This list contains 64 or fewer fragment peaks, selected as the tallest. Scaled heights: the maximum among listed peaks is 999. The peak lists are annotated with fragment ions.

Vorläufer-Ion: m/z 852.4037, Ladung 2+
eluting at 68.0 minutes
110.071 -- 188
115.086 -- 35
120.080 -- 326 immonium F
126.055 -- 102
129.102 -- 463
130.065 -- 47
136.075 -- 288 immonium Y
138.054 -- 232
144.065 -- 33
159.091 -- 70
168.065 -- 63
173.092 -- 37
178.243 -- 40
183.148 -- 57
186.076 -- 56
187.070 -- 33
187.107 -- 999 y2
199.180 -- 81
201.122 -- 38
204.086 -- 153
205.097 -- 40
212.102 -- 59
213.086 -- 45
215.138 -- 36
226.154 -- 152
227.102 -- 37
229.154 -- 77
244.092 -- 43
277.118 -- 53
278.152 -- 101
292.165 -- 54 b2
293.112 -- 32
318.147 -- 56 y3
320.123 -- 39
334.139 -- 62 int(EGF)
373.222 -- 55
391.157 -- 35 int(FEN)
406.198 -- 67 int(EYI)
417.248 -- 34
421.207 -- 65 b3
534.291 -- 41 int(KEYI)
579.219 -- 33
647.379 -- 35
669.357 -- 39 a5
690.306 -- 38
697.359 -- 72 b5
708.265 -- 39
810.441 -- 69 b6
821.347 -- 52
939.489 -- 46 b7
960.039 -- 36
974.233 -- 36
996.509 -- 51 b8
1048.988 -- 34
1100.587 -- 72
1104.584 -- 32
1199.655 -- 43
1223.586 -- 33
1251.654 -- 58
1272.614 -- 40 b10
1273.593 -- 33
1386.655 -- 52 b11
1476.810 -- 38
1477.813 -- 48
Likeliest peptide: YKEYIIEGFENMPA
Probability correct: 0.98
Modifications: none
Formula: C79H114N16O24S
Precursor mass error: +0.9 ppm
Intensity explained: 43%
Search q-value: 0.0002
Organism: Homo sapiens
Residues whose order the peaks leave open: Y1-K2, Y4-I5, F9-E10, P13-A14

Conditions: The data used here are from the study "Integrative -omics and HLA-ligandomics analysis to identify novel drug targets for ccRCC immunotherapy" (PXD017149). The material is from Homo sapiens. Conditions of this sample: material: tumor tissue; clinical group: clear cell renal cell carcinoma; extract: HLA class II peptides (Tü39 and L243 immunoprecipitation). The workflow contained no protease digestion step. Instrument: LTQ Orbitrap, HCD.